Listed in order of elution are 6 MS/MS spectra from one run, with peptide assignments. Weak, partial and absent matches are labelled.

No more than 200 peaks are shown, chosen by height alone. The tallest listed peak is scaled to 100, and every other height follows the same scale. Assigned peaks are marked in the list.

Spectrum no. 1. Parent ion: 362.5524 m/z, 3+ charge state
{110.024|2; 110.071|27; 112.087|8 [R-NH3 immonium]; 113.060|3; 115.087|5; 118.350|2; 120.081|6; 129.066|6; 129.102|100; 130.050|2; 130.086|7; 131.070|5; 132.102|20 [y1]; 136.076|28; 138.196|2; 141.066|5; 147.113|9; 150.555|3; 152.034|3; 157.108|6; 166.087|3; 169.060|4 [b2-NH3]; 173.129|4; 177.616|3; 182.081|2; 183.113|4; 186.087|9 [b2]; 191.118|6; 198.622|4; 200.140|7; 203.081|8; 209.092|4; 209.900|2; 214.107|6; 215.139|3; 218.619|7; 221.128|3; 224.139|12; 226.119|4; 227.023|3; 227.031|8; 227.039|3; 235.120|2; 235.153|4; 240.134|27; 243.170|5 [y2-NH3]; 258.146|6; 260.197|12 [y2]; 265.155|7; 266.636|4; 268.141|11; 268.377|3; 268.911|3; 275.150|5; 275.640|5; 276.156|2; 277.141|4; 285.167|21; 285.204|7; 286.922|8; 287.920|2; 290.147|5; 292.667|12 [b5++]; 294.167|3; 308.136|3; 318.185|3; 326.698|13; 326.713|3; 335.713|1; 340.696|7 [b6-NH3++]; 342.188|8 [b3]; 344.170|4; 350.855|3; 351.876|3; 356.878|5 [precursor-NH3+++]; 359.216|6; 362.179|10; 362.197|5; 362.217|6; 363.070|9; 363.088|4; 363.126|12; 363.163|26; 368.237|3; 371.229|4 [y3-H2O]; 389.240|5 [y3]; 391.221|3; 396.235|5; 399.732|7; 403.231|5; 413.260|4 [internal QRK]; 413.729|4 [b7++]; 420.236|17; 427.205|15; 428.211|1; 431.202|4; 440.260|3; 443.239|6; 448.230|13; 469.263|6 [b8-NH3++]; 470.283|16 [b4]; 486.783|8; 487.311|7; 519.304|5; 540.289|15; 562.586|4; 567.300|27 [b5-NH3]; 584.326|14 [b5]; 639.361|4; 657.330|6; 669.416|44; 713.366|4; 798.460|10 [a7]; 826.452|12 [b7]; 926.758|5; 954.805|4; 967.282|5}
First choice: GQRKNIEKL
Certainty: 98%
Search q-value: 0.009
Protein match: Interferon regulatory factor 4 (IRF4, Q15306)
Position in protein: 299-307
Species: Homo sapiens

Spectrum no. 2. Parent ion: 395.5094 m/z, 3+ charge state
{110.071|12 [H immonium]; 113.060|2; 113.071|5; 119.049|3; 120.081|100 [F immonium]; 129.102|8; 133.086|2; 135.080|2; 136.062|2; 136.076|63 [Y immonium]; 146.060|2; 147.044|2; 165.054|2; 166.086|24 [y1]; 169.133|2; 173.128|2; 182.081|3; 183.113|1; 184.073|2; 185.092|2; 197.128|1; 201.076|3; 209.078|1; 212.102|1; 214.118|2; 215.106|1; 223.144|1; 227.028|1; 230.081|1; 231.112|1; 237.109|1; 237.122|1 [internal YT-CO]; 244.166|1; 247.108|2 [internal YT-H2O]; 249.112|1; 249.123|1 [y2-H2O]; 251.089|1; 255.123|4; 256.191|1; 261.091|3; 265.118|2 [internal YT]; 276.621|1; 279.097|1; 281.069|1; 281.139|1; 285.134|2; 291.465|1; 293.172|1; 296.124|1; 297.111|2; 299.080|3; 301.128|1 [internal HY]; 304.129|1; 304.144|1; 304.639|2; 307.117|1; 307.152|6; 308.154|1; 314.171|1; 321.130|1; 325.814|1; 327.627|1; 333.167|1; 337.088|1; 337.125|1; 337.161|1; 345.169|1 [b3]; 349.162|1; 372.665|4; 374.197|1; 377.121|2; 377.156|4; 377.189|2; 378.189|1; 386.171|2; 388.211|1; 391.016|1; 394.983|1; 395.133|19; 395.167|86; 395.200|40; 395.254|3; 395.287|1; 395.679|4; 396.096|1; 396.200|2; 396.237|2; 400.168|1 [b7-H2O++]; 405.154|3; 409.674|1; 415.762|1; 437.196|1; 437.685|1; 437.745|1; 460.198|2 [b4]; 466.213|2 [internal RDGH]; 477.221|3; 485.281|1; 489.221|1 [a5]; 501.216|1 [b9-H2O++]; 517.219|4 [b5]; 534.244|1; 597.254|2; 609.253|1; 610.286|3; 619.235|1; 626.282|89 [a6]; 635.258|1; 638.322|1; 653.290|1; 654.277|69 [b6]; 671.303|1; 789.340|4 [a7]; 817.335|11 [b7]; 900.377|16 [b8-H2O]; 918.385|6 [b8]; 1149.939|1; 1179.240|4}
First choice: GMRDGHYTTF
Certainty: 95%
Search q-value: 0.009
Protein match: Ubiquitin carboxyl-terminal hydrolase 11 (USP11, P51784)
Position in protein: 883-892
Species: Homo sapiens

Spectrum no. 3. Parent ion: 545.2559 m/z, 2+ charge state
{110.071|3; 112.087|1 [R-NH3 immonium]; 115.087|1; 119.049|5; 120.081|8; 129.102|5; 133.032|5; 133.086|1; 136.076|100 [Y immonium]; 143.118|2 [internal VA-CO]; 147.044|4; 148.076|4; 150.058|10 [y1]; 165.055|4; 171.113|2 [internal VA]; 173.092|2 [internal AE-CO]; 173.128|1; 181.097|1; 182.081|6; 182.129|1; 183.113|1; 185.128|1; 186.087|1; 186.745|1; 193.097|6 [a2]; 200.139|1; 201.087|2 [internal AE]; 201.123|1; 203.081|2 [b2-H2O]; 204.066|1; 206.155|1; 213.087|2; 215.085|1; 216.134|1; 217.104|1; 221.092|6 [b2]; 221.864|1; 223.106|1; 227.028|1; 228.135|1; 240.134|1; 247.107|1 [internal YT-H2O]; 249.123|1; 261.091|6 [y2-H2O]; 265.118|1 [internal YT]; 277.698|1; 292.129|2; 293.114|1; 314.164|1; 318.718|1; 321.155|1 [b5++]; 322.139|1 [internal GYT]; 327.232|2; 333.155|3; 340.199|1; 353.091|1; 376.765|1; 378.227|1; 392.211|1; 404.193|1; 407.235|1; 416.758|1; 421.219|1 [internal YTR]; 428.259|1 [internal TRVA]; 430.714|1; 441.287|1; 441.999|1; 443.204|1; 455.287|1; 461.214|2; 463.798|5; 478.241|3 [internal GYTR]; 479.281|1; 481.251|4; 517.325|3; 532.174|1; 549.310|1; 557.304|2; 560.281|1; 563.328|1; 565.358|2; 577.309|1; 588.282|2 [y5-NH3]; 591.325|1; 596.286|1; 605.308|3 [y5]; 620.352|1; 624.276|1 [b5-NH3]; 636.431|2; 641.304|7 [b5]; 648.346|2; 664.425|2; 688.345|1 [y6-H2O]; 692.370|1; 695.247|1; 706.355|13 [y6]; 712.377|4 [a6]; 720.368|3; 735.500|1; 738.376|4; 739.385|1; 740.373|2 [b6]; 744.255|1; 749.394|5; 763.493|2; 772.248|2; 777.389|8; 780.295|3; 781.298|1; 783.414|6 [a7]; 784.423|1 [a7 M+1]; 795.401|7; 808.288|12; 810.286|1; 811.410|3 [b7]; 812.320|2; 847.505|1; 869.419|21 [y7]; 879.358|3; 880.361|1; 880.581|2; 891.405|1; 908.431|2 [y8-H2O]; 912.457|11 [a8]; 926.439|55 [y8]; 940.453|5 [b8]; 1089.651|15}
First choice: YGYTRVAEM
Certainty: 99%
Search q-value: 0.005
Protein match: Matrix metalloproteinase-9 (MMP9, P14780)
Position in protein: 52-60
Species: Homo sapiens

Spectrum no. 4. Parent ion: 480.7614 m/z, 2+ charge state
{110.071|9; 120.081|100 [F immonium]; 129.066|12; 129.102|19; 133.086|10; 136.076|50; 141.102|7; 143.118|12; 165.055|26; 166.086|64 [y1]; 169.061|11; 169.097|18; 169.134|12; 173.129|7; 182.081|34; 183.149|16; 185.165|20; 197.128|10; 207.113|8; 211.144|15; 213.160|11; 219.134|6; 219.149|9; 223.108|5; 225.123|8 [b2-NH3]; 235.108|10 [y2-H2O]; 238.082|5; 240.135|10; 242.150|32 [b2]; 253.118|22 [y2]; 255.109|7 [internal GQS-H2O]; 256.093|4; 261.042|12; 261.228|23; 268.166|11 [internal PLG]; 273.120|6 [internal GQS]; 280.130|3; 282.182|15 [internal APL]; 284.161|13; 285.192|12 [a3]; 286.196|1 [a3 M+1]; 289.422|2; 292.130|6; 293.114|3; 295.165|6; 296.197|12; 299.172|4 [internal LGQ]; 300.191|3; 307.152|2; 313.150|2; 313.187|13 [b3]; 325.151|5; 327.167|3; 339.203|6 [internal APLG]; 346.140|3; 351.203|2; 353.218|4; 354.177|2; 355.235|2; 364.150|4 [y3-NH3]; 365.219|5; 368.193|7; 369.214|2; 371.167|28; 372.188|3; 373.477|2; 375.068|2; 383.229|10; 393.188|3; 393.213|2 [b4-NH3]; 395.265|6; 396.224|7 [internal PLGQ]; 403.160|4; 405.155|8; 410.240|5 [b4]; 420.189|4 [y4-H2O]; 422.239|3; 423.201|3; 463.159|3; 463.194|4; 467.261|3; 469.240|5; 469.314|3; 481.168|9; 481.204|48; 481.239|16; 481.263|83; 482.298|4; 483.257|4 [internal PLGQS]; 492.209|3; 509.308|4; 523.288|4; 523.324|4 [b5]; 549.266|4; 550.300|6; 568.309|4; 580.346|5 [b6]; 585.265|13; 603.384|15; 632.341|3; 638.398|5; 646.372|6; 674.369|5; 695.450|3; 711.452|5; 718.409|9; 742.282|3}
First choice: LQAPLGQSF
Certainty: 98%
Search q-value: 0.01
Protein match: Macrosialin (CD68, P34810)
Position in protein: 267-275
Species: Homo sapiens

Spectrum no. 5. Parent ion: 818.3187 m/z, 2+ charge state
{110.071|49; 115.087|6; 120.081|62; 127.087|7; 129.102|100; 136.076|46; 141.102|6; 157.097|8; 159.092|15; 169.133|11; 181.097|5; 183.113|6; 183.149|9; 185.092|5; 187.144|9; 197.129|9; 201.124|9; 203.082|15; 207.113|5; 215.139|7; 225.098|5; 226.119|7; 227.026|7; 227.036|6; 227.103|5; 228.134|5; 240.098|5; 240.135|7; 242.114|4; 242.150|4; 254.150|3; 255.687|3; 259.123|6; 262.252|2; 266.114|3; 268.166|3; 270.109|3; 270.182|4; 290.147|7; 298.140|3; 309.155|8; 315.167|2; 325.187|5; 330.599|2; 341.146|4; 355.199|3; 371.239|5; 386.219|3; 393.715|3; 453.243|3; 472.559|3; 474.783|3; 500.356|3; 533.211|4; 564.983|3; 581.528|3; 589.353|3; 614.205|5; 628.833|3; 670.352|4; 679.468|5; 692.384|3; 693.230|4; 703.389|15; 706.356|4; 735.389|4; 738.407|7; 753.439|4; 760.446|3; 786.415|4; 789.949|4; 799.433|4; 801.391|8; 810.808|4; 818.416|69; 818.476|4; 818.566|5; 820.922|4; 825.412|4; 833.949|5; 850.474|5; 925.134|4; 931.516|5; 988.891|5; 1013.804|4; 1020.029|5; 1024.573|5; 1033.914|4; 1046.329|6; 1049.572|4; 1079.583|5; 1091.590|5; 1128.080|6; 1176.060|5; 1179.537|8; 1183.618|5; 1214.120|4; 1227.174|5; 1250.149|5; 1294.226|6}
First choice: unidentified

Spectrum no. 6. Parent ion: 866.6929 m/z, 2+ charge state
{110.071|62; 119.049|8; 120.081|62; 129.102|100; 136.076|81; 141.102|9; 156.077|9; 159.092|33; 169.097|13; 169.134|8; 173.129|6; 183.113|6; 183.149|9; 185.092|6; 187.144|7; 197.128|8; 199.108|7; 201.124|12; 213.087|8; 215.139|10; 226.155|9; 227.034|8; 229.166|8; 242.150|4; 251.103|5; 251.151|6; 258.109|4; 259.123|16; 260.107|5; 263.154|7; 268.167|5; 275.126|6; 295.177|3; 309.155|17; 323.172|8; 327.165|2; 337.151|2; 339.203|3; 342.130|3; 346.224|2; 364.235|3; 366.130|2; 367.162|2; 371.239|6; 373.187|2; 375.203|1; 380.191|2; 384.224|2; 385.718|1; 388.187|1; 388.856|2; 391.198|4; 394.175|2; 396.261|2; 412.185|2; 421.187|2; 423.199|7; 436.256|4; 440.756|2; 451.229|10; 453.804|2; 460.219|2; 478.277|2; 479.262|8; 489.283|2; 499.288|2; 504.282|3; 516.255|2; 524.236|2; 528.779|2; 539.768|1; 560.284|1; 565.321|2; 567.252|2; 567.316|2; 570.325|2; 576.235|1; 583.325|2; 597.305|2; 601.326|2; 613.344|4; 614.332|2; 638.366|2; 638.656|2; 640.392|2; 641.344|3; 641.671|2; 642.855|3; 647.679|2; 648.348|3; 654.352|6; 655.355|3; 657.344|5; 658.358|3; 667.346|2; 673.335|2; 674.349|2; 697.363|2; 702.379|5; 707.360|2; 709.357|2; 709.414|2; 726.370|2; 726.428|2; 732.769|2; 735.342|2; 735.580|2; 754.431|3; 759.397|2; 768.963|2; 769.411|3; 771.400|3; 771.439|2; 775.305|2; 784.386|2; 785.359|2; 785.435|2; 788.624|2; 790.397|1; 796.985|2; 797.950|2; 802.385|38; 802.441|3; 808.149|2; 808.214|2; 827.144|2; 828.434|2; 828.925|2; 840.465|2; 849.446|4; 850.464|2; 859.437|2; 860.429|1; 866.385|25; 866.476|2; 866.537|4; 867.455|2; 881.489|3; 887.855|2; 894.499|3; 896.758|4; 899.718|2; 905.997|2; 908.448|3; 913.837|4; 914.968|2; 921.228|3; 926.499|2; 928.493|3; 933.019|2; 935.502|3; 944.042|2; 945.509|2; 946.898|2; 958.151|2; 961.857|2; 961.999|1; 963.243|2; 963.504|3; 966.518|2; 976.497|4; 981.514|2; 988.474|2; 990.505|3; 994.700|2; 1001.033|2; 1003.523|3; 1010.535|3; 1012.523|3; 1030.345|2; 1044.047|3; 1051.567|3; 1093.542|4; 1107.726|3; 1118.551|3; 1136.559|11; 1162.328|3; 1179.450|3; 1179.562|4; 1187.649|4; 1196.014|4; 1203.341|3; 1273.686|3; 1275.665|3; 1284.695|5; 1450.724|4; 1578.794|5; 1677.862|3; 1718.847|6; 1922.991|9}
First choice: unknown

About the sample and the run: The sample was taken from Homo sapiens. Conditions of this sample: material: lung tumor tissue; clinical group: non-small cell lung carcinoma; extract: MHC class I immunoprecipitation (W6/32), eluted peptides. No protease was used to prepare these peptides. Instrument used: orbitrap.